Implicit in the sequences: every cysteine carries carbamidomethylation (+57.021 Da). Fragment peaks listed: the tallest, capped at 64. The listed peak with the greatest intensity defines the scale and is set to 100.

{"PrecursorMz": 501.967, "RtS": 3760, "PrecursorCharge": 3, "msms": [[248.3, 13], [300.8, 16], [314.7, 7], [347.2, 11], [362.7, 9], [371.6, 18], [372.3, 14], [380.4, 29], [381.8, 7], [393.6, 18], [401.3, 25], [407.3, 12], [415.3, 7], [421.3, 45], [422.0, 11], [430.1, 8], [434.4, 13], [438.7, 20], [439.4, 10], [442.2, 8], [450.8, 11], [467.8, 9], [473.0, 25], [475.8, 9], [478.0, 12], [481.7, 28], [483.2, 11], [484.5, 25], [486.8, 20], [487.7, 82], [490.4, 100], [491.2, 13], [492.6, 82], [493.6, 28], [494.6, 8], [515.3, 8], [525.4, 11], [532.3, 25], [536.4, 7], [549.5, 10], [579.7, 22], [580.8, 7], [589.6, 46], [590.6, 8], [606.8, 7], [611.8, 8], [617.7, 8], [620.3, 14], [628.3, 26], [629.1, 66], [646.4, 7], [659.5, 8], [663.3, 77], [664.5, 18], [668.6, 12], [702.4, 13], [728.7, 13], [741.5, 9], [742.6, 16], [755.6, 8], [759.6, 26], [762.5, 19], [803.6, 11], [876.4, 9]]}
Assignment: LIIDAHVLSFLTR[Label:13C(6)]
How sure: unlikely
Assigned peaks:
663.3 → b6
629.1 → y5
421.3 → y7^2+
762.5 → b7
742.6 → y6
525.4 → y9^2+
611.8 → b11^2+
381.8 → b7^2+

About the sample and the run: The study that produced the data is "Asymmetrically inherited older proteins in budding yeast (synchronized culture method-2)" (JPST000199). Species: Saccharomyces cerevisiae. Proteolysis was carried out with trypsin. Spectra were acquired on LTQ Orbitrap. Expect fragment mass errors of up to 0.5 m/z.